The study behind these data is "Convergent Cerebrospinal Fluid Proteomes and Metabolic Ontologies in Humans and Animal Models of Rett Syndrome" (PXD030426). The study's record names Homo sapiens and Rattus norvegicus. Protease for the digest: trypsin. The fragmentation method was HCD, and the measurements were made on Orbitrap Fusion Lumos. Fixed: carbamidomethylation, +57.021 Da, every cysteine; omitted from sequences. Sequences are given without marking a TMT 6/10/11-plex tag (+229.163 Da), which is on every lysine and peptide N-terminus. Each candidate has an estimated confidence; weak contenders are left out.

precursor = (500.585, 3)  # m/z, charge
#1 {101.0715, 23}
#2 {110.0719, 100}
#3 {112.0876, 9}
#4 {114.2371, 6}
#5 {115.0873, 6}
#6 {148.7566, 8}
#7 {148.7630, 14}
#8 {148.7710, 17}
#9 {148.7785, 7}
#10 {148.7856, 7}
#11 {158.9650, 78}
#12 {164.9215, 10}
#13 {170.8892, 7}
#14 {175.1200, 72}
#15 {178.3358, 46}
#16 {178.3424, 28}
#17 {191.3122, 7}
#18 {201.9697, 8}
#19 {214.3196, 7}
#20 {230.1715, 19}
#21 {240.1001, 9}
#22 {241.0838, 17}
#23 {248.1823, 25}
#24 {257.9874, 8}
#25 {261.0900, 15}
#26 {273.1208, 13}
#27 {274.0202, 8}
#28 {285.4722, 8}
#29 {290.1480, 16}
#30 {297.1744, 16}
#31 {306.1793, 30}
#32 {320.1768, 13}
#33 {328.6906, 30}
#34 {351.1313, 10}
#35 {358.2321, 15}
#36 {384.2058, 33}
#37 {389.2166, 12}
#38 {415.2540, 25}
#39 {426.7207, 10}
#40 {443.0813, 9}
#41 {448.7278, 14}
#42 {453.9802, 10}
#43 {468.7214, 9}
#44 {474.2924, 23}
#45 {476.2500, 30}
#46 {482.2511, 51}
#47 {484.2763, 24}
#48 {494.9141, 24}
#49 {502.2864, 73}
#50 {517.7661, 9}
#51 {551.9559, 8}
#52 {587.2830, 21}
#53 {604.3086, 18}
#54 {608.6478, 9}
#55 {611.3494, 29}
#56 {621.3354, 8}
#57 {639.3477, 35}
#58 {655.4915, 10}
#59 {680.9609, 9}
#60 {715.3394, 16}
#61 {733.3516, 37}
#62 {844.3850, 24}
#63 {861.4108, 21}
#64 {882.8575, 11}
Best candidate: QGSHQEQSVDR 99%
Chemical formula: C57[13C]4H99N20[15N]O23; Monoisotopic mass: 1498.7327 Da; Bond coverage: 10 of 10; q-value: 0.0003; From protein: Filaggrin (FLG, P20930); Residues: 2150-2160; Organism: Homo sapiens; Observed mass: 1498.733 Da
Matched peaks: 175.1200 (y1), 290.1480 (y2), 389.2166 (y3), 476.2500 (y4), 604.3086 (y5), 733.3516 (y6), 861.4108 (y7), 358.2321 (b1), 415.2540 (b2), 502.2864 (b3), 639.3477 (b4), 320.1768 (b4++), 384.2058 (b5++), 448.7278 (b6++), 273.1208 (y2-NH3), 587.2830 (y5-NH3), 715.3394 (y6-H2O), 844.3850 (y7-NH3), 484.2763 (b3-H2O), 621.3354 (b4-H2O), 474.2924 (a3), 611.3494 (a4), 494.9141 (prec-NH3+++), 101.0715 (imm(Q)), 110.0719 (imm(H)), 112.0876 (imm(R-NH3)), 230.1715 (whole tag)